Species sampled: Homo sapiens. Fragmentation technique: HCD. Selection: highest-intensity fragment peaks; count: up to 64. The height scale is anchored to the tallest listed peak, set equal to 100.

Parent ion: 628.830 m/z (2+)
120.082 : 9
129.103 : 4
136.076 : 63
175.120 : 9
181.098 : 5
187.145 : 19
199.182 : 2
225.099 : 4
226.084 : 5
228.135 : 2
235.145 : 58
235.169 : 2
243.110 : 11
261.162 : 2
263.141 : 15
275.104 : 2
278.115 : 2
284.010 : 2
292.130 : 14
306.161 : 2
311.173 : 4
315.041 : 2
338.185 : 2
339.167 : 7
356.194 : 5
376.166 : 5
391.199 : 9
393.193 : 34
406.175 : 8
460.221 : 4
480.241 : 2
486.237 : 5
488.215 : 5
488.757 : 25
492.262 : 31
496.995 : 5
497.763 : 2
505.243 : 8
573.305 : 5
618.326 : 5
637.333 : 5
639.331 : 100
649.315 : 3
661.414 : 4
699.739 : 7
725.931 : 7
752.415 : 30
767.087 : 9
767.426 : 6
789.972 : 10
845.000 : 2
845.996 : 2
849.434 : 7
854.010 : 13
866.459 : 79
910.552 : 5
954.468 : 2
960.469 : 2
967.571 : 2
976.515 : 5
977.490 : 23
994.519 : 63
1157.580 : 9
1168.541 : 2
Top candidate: VYQNIFVSMR
Conf.: 99%
Modifications: none
Matched intensity: 80%
Bond coverage: 9 of 9
From protein: Guanine nucleotide-binding protein subunit alpha-15 (GNA15, P30679)
Residues: 82-91
Organism: Homo sapiens
Neutral mass: 1255.645 Da
Order not shown by the fragments: none
Annotated peaks:
120.082 : 9 "imm F"
129.103 : 4 "none"
136.076 : 63 "imm Y"
175.120 : 9 "y1"
181.098 : 5 "none"
187.145 : 19 "none"
199.182 : 2 "none"
225.099 : 4 "none"
226.084 : 5 "none"
228.135 : 2 "int NI"
235.145 : 58 "a2"
235.169 : 2 "none"
243.110 : 11 "int QN"
261.162 : 2 "int IF"
263.141 : 15 "b2"
275.104 : 2 "none"
278.115 : 2 "none"
284.010 : 2 "none"
292.130 : 14 "int YQ"
306.161 : 2 "y2"
311.173 : 4 "none"
315.041 : 2 "none"
338.185 : 2 "none"
339.167 : 7 "none"
356.194 : 5 "int QNI"
376.166 : 5 "y3-NH3"
391.199 : 9 "b3"
393.193 : 34 "y3"
406.175 : 8 "int YQN"
460.221 : 4 "none"
480.241 : 2 "none"
486.237 : 5 "none"
488.215 : 5 "b4-NH3"
488.757 : 25 "y8-H2O^2"
492.262 : 31 "y4"
496.995 : 5 "none"
497.763 : 2 "y8^2"
505.243 : 8 "b4"
573.305 : 5 "none"
618.326 : 5 "b5"
637.333 : 5 "none"
639.331 : 100 "y5"
649.315 : 3 "none"
661.414 : 4 "none"
699.739 : 7 "none"
725.931 : 7 "none"
752.415 : 30 "y6"
767.087 : 9 "none"
767.426 : 6 "none"
789.972 : 10 "none"
845.000 : 2 "none"
845.996 : 2 "none"
849.434 : 7 "y7-NH3"
854.010 : 13 "none"
866.459 : 79 "y7"
910.552 : 5 "none"
954.468 : 2 "none"
960.469 : 2 "none"
967.571 : 2 "none"
976.515 : 5 "y8-H2O"
977.490 : 23 "y8-NH3"
994.519 : 63 "y8"
1157.580 : 9 "y9"
1168.541 : 2 "none"